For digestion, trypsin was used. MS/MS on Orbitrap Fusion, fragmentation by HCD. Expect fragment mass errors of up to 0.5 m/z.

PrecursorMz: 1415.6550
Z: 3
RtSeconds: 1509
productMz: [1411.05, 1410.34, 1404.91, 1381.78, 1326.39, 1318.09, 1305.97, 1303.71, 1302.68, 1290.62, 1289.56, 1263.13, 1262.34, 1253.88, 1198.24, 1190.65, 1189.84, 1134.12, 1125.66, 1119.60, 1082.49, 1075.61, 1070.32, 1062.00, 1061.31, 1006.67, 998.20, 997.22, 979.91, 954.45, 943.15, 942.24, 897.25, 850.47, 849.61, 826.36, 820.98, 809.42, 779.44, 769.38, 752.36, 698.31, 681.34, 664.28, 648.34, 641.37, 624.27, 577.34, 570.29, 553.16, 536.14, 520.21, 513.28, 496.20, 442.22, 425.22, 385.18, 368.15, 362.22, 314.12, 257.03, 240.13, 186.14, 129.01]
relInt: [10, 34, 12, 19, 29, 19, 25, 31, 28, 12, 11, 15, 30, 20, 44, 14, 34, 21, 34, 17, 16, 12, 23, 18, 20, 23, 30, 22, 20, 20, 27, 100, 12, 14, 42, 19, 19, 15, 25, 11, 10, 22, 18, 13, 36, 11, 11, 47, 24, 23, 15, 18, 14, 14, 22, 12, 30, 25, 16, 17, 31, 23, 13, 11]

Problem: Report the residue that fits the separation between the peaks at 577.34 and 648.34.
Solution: gap=71.00; residue=alanine (A); residue mass=71.04

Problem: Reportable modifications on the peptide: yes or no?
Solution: None to report.

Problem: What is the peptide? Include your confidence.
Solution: GQQQQQQQQQQQQQQQQQQGQGPLSHTYYMAGGTSQK
Assignment confidence: very strong, 99%

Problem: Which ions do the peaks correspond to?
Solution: b2 186.14 | b3 314.12 | y3 362.22 | b4-NH3 425.22 | b4 442.22 | y5 520.21 | b5-NH3 or y10(2+) 553.16 | b5 570.29 | y6 577.34 | y7 648.34 | b6-NH3 681.34 | b6 698.31 | y8 779.44 | b7-NH3 809.42 | y15(2+) 820.98 | b7 826.36 | y16(2+) 849.61 | y18(2+) 942.24 | b8 954.45 | y20(2+) 1070.32 | b9 1082.49 | y21(2+) 1134.12 | y22(2+) 1198.24 | y23(2+) 1262.34 | y24(2+) 1326.39

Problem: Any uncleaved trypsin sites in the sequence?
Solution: There are none.

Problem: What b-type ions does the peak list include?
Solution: b2, b3, b4, b5, b6, b7, b8 and b9.

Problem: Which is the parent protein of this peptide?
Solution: Angiomotin-like protein 1 (Amotl1, Q9D4H4), residues 203 to 239.

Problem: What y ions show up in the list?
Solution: y3, y5, y6, y7, y8, y15, y16, y18, y20, y21, y22, y23 and y24.